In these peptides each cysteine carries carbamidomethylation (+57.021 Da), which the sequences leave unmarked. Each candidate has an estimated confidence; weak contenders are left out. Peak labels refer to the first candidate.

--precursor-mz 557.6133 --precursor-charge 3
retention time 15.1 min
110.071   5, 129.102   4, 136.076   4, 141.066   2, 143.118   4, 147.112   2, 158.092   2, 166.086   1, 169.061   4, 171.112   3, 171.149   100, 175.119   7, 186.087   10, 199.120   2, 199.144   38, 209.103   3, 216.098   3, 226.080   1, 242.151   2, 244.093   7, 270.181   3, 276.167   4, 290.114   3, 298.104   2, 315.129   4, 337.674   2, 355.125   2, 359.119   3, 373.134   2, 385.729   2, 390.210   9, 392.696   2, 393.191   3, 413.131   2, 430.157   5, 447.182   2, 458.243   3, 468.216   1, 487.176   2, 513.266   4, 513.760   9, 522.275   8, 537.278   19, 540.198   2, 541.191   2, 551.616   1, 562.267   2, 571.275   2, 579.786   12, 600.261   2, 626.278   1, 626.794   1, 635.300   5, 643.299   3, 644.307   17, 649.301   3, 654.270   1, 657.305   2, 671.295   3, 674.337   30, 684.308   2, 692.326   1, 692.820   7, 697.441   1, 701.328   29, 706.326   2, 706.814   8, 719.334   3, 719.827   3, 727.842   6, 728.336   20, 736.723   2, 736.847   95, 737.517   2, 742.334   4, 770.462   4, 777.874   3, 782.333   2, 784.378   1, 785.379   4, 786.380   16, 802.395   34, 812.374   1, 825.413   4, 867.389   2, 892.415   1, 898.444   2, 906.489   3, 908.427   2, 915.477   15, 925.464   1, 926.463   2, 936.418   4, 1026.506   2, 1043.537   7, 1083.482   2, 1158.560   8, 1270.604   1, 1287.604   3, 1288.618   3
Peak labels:
110.071,H immonium
143.118,internal VA-28
158.092,y1-17
171.112,internal VA
171.149,a2
175.119,y1
186.087,internal AN
199.144,b2
216.098,internal NT
226.080,internal NE-18
242.151,internal QI
244.093,internal NE
270.181,b3
276.167,y2
315.129,internal ANE
337.674,y5^2+
355.125,internal EDQ-18
359.119,internal NED
373.134,internal EDQ
390.210,y3
392.696,y6-18^2+
393.191,y6-17^2+
430.157,internal ANED
458.243,y7^2+
487.176,internal NEDQ
513.266,b5
513.760,y8-17^2+
522.275,y8^2+
537.278,y4
571.275,y9-17^2+
579.786,y9^2+
635.300,y10-18^2+
644.307,y10^2+
657.305,y5-17
674.337,y5
692.326,y11-18^2+
692.820,y11-17^2+
701.328,y11^2+
727.842,y12-18^2+
728.336,y12-17^2+
736.847,y12^2+
777.874,y13-17^2+
784.378,y6-18
786.380,y13^2+
802.395,y6
915.477,y7
1026.506,y8-17
1043.537,y8
1158.560,y9
1287.604,y10
1288.618,y10 isotope
Putative peptide: VVANEDQIQHFNTR
Certainty: 99%
Other possibilities: none
Calculated mass: 1669.8172 Da
Bonds covered: 13 of 13
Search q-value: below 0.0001
Measured neutral mass: 1669.818 Da
Order not fixed by the main ion series: none

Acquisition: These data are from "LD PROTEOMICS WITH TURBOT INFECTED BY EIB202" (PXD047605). The sample was prepared from Scophthalmus maximus. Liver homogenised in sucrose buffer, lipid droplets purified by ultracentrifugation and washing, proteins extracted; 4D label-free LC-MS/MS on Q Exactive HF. Sample conditions: material: liver lipid droplets; time: 48 hours post-injection; treatment: PBS injection (control). The digest was prepared with trypsin. The mass spectrometer used was Q Exactive HF, with HCD as the fragmentation method.